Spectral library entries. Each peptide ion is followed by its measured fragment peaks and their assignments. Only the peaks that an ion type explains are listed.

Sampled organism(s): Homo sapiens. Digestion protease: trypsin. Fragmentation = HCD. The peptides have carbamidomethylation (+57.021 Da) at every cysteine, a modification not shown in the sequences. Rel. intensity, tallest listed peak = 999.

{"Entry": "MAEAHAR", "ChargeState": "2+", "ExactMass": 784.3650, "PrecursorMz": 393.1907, "ions": [[84.045, 188, "Imm-E-H2O"], [102.055, 188, "Imm-E"], [104.054, 999, "Imm-M"], [110.072, 362, "Imm-H"], [112.087, 193, "Imm-R-NH3"], [158.092, 129, "y1-NH3"], [175.091, 785, "a2"], [175.119, 833, "y1"], [203.086, 356, "b2"], [227.630, 91, "y4++"], [246.156, 145, "y2"], [283.145, 203, "y5-H2O++"], [327.670, 227, "y6++"], [383.214, 144, "y3"], [454.253, 388, "y4"], [583.294, 383, "y5"], [654.334, 303, "y6"]]}
Probability: 99%

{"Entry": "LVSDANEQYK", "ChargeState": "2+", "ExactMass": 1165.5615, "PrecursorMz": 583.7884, "ions": [[84.045, 69, "Imm-E-H2O"], [84.082, 99, "Imm-K-NH3"], [86.097, 726, "Imm-L/I"], [101.072, 82, "Imm-Q"], [102.056, 42, "Imm-E"], [129.103, 100, "y1-H2O"], [130.087, 42, "y1-NH3"], [136.076, 61, "Imm-Y"], [147.113, 96, "y1"], [159.113, 55, "internal VS-CO"], [185.165, 999, "a2"], [187.108, 45, "internal VS"], [203.067, 37, "internal SD"], [213.160, 266, "b2"], [240.099, 50, "internal EQ-H2O"], [244.094, 22, "internal NE"], [258.110, 99, "internal EQ"], [310.177, 54, "y2"], [372.153, 22, "internal NEQ"], [420.227, 24, "y3-H2O"], [421.212, 39, "y3-NH3"], [438.236, 63, "y3"], [567.274, 35, "y4"], [574.785, 24, "precursor-H2O++"], [681.320, 55, "y5"], [752.360, 122, "y6"], [867.383, 62, "y7"], [937.394, 26, "y8-NH3"], [954.419, 472, "y8"], [1053.488, 41, "y9"]]}
Probability: 99%